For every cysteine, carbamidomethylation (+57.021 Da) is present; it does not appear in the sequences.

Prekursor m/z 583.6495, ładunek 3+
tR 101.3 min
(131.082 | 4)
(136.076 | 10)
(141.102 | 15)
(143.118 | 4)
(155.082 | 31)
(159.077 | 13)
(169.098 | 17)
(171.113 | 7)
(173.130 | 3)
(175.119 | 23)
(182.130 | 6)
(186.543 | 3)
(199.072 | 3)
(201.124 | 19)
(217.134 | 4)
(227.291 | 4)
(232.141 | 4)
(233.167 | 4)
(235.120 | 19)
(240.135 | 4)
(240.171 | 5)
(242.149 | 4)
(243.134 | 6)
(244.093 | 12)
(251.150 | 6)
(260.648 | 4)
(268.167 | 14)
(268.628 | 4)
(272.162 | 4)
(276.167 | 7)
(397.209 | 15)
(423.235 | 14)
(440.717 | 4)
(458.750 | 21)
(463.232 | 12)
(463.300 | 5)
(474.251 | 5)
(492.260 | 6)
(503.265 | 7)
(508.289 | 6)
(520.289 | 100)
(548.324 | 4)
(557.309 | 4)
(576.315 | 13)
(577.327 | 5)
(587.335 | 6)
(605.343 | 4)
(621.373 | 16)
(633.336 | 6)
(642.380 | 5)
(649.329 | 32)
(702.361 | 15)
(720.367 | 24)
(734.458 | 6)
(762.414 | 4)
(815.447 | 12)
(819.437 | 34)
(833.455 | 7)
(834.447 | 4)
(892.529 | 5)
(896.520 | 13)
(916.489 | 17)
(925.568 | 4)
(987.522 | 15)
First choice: DLPHLGSLPGIEPFTR
Assignment confidence: 99%
Monoisotopic mass: 1747.9257 Da | Bonds covered: 12 of 15 | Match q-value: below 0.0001 | Species: Paracoccus denitrificans
Labelled peaks: 175.119 = y1 +R, 276.167 = y2 +T, 423.235 = y3 +F, 520.289 = y4 +P, 260.648 = y4 2+, 649.329 = y5 +E, 762.414 = y6 +I, 819.437 = y7 +G, 916.489 = y8 +P, 458.750 = y8 2+, 463.232 = b4, 576.315 = b5 +L, 633.336 = b6 +G, 720.367 = b7 +S, 833.455 = b8 +L, 987.522 = b10 +PG, 503.265 = y4-NH3, 702.361 = b7-H2O, 815.447 = b8-H2O, 201.124 = a2, 548.324 = a5, 605.343 = a6, 143.118 = internal LG-CO, 155.082 = internal PG, 171.113 = internal LG, 235.120 = internal PH, 243.134 = internal IE, 251.150 = internal HL, 268.167 = internal LPG, 397.209 = internal PGIE, 492.260 = internal PHLGS

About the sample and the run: Species: Paracoccus denitrificans PD1222. Experimental condition: strain: PD1222; material: cells; time: mid-exponential phase; extract: SDS lysate, tryptic peptides (SP3). Peptides were generated by digestion with trypsin. Spectrometer: Q Exactive.